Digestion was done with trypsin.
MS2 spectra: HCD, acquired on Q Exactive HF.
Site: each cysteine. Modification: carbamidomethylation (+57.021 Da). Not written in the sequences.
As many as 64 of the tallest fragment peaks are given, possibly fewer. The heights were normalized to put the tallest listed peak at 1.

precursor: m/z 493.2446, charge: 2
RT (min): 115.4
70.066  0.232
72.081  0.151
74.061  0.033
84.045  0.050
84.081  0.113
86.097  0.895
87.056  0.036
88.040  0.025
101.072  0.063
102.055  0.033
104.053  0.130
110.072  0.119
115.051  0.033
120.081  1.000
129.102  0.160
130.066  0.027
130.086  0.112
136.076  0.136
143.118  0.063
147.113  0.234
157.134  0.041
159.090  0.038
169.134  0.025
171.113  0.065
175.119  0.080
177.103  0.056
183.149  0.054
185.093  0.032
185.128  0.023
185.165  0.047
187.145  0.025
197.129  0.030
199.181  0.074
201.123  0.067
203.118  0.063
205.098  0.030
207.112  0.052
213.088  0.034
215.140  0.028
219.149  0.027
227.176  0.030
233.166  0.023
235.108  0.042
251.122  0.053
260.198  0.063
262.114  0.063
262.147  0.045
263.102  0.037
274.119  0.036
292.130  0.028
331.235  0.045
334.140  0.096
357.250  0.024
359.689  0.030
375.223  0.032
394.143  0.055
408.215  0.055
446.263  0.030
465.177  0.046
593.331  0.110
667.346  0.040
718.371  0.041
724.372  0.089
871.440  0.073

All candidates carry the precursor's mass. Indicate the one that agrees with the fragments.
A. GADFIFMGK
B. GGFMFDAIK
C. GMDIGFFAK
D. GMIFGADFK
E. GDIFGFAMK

Option B. Matched b and y ions: 1 for A, 8 for B, 1 for C, 1 for D and 1 for E.

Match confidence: near certain, 99%
Ion assignments: 120.081 immonium F, 86.097 immonium L/I, 147.113 y1, 129.102 y1-H2O, 104.053 immonium M, 84.081 immonium K-NH3, 130.086 y1-NH3, 593.331 y5, 334.140 int FDA, 724.372 y6, 871.440 y7, 260.198 y2, 177.103 int GF-CO, 394.143 int MFD, 331.235 y3, 235.108 int FD-CO, 157.134 int AI-CO, 263.102 int FD, 87.056 a2, 115.051 b2, 205.098 int GF, 446.263 y4, 88.040 immonium D, 185.128 int AI